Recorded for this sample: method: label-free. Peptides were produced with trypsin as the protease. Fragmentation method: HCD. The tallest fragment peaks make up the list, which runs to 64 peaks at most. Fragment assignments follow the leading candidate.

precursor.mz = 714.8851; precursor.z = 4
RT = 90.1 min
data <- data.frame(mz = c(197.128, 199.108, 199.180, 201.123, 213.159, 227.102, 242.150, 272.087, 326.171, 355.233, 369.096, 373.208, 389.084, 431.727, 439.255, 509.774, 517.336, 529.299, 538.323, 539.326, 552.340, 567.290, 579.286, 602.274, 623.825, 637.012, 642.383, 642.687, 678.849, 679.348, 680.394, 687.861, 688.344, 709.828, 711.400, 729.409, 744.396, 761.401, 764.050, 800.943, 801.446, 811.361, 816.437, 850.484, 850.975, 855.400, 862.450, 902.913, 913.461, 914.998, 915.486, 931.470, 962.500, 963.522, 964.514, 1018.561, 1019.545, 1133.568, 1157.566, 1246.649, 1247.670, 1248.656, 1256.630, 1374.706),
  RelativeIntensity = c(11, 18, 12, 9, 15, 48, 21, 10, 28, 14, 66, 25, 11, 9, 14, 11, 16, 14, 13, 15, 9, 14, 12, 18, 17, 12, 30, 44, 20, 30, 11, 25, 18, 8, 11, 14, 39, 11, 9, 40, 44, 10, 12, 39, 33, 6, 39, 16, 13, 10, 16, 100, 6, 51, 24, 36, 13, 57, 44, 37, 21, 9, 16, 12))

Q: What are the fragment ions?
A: 517.336 = y4 | 761.401 = y6 | 862.450 = y7 | 431.727 = y7(2+) | 509.774 = y9(2+) | 1133.568 = y10 | 567.290 = y10(2+) | 1246.649 = y11 | 623.825 = y11(2+) | 1374.706 = y12 | 687.861 = y12(2+) | 744.396 = y13(2+) | 800.943 = y14(2+) | 850.484 = y15(2+) | 914.998 = y16(2+) | 963.522 = y17(2+) | 642.687 = y17(3+) | 529.299 = b5 | 642.383 = b6 | 729.409 = b7 | 816.437 = b8 | 931.470 = b9 | 1157.566 = b11 | 579.286 = b11(2+) | 1256.630 = b12 | 678.849 = y12-H2O(2+) | 679.348 = y12-NH3(2+) | 711.400 = b7-H2O | 913.461 = b9-H2O | 199.108 = int. PE-CO | 201.123 = int. SL | 213.159 = int. VL | 227.102 = int. PE | 242.150 = int. LQ | 326.171 = int. PEV | 355.233 = int. LLQ | 439.255 = int. PEVL | 552.340 = int. PEVLL | 680.394 = int. PEVLLQ | 801.446 = y14(2+) 13C

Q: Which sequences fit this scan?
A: KLAESLSSDPEVLLQIDGVTEDKLEK
Probability: 0.99